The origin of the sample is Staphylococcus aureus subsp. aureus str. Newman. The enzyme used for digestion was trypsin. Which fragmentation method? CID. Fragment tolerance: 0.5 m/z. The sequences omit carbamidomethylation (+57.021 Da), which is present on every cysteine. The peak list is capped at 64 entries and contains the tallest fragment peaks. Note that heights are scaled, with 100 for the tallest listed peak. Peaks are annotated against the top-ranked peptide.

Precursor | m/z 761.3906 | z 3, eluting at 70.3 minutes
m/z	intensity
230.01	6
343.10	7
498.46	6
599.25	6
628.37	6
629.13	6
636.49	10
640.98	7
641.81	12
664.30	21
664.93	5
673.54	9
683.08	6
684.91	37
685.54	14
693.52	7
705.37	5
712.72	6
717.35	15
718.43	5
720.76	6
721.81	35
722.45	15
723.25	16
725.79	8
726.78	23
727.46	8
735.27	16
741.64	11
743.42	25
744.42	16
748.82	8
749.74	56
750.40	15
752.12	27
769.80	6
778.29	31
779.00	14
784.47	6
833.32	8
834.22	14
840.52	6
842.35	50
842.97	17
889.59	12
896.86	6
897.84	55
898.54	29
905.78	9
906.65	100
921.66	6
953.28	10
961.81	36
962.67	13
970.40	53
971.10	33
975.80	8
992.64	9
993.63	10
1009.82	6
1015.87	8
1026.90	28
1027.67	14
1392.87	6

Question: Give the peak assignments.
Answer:
* 636.49 = y5
* 749.74 = y6 +I
* 664.30 = y11 2+
* 721.81 = y12 2+ +D
* 778.29 = y13 2+ +L
* 842.35 = y14 2+ +Q
* 906.65 = y15 2+ +Q
* 970.40 = y16 2+ +Q
* 1026.90 = y17 2+ +L
* 723.25 = y18 3+ +N
* 230.01 = b2 +DN
* 343.10 = b3 +L
* 599.25 = b5 +QQ
* 727.46 = b6 +Q
* 840.52 = b7 +L
* 953.28 = b16 2+

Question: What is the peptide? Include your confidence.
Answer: DNLQQQLDANEQK[+8.0142]IEEGK[+8.0142]R[+10.0083], probability 0.99